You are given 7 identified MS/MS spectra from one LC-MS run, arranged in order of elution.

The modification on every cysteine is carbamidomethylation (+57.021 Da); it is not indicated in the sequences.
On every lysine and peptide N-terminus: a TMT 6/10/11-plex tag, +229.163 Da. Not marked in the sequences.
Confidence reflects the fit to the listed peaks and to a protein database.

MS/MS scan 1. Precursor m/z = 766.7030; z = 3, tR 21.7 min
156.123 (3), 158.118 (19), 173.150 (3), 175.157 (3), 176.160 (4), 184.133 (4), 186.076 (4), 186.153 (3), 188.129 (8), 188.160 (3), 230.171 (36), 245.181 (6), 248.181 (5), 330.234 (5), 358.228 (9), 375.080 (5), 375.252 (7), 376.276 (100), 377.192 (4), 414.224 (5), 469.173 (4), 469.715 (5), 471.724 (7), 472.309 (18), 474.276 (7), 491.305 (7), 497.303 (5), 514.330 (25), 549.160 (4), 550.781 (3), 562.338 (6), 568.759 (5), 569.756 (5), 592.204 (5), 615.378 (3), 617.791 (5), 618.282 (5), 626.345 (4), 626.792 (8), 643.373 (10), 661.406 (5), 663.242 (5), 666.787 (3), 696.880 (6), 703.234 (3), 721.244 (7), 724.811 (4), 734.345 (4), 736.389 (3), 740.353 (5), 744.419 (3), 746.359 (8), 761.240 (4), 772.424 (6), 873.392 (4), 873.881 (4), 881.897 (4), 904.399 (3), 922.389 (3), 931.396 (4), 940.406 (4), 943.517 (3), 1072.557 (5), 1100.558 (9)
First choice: QREEQAEPDGTEVADK with a calcium ion in place of two protons (+37.947 Da) (unlocalised) (90%)
Interpreted peaks: [(230.171, "tag ion"), (330.234, "a1"), (358.228, "b1"), (376.276, "y1"), (474.276, "y2-NH3"), (491.305, "y2"), (497.303, "b2-NH3"), (514.330, "b2"), (550.781, "b7++"), (562.338, "y3"), (615.378, "a3"), (626.345, "b3-NH3"), (643.373, "b3"), (661.406, "y4"), (666.787, "b9-H2O++"), (744.419, "a4"), (772.424, "b4"), (904.399, "b14++"), (1072.557, "a7"), (1100.558, "b7")]

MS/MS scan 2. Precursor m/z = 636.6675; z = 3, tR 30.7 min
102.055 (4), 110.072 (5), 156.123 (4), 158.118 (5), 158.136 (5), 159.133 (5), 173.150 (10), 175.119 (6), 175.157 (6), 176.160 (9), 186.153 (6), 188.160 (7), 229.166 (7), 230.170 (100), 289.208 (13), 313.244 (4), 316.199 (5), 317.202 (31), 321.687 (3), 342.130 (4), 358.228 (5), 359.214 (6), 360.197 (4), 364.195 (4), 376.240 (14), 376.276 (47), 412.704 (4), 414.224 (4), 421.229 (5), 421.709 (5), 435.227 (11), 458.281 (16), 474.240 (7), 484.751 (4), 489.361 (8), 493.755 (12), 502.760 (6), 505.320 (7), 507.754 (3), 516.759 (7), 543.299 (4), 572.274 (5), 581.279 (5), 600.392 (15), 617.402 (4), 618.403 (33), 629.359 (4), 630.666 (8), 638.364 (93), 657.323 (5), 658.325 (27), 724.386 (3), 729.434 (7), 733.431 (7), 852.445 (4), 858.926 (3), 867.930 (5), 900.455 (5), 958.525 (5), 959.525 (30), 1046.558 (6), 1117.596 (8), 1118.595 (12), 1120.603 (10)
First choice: EDKYEEEIK plus a calcium ion in place of two protons (+37.947 Da), site not determined (90%)
Interpreted peaks: [(102.055, "imm. E"), (230.170, "tag ion"), (359.214, "b1"), (376.276, "y1"), (435.227, "b3++"), (489.361, "y2"), (507.754, "b4-H2O++"), (516.759, "b4++"), (572.274, "b5-H2O++"), (581.279, "b5++"), (600.392, "y3-H2O"), (618.403, "y3"), (630.666, "precursor-H2O+++"), (729.434, "y4-H2O")]

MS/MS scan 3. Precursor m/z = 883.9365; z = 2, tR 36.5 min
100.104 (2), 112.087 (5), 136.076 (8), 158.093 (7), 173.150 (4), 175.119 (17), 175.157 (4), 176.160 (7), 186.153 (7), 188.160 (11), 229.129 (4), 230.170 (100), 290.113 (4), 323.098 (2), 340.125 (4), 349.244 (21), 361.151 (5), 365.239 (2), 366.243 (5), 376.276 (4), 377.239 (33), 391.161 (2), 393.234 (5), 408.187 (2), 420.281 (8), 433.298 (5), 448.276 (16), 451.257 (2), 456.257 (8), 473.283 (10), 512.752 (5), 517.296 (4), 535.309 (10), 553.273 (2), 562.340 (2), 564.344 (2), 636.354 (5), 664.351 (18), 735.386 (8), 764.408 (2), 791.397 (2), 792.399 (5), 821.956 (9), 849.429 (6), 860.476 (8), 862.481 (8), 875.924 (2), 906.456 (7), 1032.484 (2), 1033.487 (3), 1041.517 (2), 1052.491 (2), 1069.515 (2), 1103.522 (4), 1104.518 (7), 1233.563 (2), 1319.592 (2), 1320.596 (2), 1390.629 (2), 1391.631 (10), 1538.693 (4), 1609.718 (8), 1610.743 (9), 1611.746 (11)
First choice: FASEANGYQD[Dehydrated]NIAR (90%)
Matched intensity: 65%
Bonds covered: 10 of 13
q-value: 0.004
Order taken from the database: Q9-D10, N11-A13
Interpreted peaks: [(112.087, "imm. R-NH3"), (136.076, "imm. Y"), (158.093, "y1-NH3"), (175.119, "y1"), (229.129, "y2-NH3"), (230.170, "tag ion"), (340.125, "internal QD[Dehydrated]N"), (349.244, "a1"), (377.239, "b1"), (420.281, "a2"), (448.276, "b2"), (456.257, "y4-NH3"), (473.283, "y4"), (517.296, "b3-H2O"), (535.309, "b3"), (553.273, "y5-NH3"), (636.354, "a4"), (664.351, "b4"), (735.386, "b5"), (849.429, "b6"), (906.456, "b7"), (1032.484, "y9"), (1041.517, "a8"), (1052.491, "b8-NH3"), (1069.515, "b8"), (1103.522, "y10"), (1319.592, "y12"), (1320.596, "y12 M+1"), (1390.629, "y13")]

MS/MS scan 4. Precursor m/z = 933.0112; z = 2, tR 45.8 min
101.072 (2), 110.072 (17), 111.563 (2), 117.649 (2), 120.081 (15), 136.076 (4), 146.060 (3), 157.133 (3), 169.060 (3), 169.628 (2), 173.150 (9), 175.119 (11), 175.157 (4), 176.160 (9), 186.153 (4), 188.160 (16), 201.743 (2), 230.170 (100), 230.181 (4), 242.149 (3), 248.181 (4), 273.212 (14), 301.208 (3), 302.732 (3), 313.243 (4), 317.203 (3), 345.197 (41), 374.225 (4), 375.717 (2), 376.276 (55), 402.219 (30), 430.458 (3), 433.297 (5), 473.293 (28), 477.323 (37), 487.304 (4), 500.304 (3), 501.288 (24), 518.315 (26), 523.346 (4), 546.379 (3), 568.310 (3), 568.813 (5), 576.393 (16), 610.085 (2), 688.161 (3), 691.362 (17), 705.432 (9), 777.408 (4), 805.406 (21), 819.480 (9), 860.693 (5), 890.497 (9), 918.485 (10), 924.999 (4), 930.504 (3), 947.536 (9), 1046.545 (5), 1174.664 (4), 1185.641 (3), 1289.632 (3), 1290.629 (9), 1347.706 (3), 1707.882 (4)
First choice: DGVW[Trp->Kynurenin]NLQNEVTK (90%)
Matched intensity: 66%
Bonds covered: 11 of 11
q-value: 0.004
Order taken from the database: none
Interpreted peaks: [(101.072, "imm. Q"), (230.170, "tag ion"), (242.149, "internal LQ"), (317.203, "a1"), (345.197, "b1"), (374.225, "a2"), (376.276, "y1"), (402.219, "b2"), (473.293, "a3"), (477.323, "y2"), (501.288, "b3"), (576.393, "y3"), (691.362, "b4"), (705.432, "y4"), (777.408, "a5"), (805.406, "b5"), (819.480, "y5"), (890.497, "a6"), (918.485, "b6"), (930.504, "y6-NH3"), (947.536, "y6"), (1046.545, "b7"), (1174.664, "y8"), (1289.632, "b9"), (1347.706, "y9-NH3")]

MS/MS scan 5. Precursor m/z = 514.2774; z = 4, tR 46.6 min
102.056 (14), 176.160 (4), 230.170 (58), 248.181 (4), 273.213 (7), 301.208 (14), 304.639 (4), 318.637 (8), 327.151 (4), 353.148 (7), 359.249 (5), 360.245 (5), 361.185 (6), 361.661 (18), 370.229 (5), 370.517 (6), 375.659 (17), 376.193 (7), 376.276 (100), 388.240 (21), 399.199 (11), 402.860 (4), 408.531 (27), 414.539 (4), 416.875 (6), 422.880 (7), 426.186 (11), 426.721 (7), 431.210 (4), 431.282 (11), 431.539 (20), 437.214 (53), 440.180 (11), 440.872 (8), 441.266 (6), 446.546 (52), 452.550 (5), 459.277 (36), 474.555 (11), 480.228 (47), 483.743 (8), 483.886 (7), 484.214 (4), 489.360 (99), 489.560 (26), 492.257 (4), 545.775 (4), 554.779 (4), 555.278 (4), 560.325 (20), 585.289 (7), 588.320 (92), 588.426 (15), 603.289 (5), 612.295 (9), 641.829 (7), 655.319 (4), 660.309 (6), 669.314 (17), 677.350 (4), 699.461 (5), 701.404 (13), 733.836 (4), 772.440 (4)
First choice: ASAELALGENNEVLK, carrying a calcium ion in place of two protons (+37.947 Da) at an undetermined site (90%)
Interpreted peaks: [(102.056, "imm. E"), (230.170, "tag ion"), (273.213, "a1"), (301.208, "b1"), (359.249, "y1-NH3"), (360.245, "a2"), (370.229, "b2-H2O"), (376.276, "y1"), (388.240, "b2"), (431.282, "a3"), (441.266, "b3-H2O"), (459.277, "b3"), (489.360, "y2"), (560.325, "a4"), (585.289, "y8++"), (588.320, "b4"), (588.426, "y3"), (641.829, "y9++"), (677.350, "y10++"), (699.461, "y4-H2O"), (701.404, "b5"), (772.440, "b6")]

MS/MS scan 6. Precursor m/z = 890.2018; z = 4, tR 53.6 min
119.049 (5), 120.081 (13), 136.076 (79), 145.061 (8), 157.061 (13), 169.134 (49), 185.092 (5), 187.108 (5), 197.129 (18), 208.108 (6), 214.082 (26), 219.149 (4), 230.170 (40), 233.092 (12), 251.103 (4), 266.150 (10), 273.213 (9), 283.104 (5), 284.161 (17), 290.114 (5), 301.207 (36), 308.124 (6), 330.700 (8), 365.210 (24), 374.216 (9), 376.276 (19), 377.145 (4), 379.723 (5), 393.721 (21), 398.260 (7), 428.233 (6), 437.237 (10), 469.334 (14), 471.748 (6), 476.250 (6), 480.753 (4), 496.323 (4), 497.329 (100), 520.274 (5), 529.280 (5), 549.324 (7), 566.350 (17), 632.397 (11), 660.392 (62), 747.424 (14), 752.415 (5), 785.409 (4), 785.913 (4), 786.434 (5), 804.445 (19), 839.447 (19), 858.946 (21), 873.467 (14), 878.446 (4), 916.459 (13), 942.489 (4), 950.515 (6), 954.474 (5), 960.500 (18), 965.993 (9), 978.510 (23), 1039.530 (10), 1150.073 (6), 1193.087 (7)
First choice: APVYSGSSPVSGYFVDFKEEDSGEWK with an M+3 precursor (90%)
Matched intensity: 67%
Bonds covered: 8 of 25
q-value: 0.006
Order taken from the database: P9-W25
Interpreted peaks: [(120.081, "imm. F"), (136.076, "imm. Y"), (145.061, "internal SG"), (169.134, "internal PV-CO"), (185.092, "internal SP"), (187.108, "internal VS"), (197.129, "internal PV"), (230.170, "tag ion"), (233.092, "internal YS-H2O"), (251.103, "internal YS"), (266.150, "internal SPV-H2O"), (273.213, "a1"), (284.161, "internal SPV"), (290.114, "internal YSG-H2O"), (301.207, "b1"), (308.124, "internal YSG"), (376.276, "y1"), (398.260, "b2"), (469.334, "a3"), (497.329, "b3"), (632.397, "a4"), (660.392, "b4"), (747.424, "b5"), (786.434, "b6-H2O"), (804.445, "b6"), (873.467, "b7-H2O"), (950.515, "a8"), (960.500, "b8-H2O"), (978.510, "b8")]

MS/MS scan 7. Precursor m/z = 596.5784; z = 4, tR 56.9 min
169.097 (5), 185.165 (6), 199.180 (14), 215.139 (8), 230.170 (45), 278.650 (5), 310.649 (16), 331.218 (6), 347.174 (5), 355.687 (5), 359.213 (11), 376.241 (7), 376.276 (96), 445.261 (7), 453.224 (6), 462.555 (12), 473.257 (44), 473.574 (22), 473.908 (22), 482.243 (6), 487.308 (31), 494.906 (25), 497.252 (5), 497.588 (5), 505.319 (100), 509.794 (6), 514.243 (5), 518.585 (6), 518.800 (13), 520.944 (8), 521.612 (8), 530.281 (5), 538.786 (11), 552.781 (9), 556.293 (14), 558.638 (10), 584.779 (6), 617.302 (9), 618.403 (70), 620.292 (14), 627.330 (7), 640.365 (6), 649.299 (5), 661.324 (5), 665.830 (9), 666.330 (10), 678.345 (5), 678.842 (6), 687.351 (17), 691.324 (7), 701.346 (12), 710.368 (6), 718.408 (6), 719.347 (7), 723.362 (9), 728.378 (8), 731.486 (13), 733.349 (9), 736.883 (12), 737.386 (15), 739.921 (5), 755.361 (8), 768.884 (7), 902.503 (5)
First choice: ENM[Oxidation]ATLTVLEPAVIIEK plus a calcium ion in place of two protons (+37.947 Da), site not determined (90%)
Interpreted peaks: [(169.097, "internal PA"), (215.139, "internal TL"), (230.170, "tag ion"), (331.218, "a1"), (359.213, "b1"), (376.276, "y1"), (445.261, "a2"), (473.257, "b2"), (487.308, "y2-H2O"), (505.319, "y2"), (556.293, "b3-CH4SO"), (618.403, "y3"), (620.292, "b3"), (627.330, "b4-CH4SO"), (691.324, "b4"), (728.378, "b5-CH4SO"), (731.486, "y4"), (739.921, "y11++")]

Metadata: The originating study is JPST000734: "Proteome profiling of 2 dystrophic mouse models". The material is from Mus musculus. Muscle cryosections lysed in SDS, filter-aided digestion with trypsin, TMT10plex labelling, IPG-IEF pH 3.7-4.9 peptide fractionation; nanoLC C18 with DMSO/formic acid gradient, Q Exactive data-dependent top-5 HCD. Conditions of this sample: strain: C57BL/6 background; material: tibialis anterior muscle; health: mixed: healthy and Duchenne muscular dystrophy models; time: 80 weeks of age; multiplexed genotypes: wild type, mdx, mdx52 (3 mice each); fraction: IEF fraction 35. The protein sample was treated with trypsin for digestion. MS/MS on Q Exactive, fragmentation by HCD.